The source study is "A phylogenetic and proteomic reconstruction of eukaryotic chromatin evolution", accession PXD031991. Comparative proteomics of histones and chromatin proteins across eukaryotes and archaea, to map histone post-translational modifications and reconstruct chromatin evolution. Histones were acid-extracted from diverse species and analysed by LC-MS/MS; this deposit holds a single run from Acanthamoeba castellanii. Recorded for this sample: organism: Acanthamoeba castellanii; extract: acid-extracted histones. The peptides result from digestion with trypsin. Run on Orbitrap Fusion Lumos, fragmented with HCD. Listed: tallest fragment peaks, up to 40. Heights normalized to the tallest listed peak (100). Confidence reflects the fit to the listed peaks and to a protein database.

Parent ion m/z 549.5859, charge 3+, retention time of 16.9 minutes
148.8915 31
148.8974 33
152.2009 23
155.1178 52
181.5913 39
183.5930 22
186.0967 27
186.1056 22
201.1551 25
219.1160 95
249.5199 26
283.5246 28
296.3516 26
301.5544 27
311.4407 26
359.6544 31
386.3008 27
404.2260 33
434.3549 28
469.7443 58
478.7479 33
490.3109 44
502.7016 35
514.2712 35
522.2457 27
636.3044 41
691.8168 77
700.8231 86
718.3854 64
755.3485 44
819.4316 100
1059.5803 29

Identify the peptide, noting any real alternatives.
  M(ox)VEDEAHTSNLTQR (prob. 99%)

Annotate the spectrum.
219.1160 [a2]; 404.2260 [y3]; 469.7443 [y8-H2O 2+]; 478.7479 [y8 2+]; 514.2712 [y9 2+]; 636.3044 [y11 2+]; 691.8168 [y12-H2O 2+]; 700.8231 [y12 2+]; 718.3854 [y6]; 819.4316 [y7]

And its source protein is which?
Exosome complex RNA-binding protein (ecr, A0A060HLZ5, Nitrososphaera viennensis), residues 148 to 161.

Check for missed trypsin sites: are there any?
No.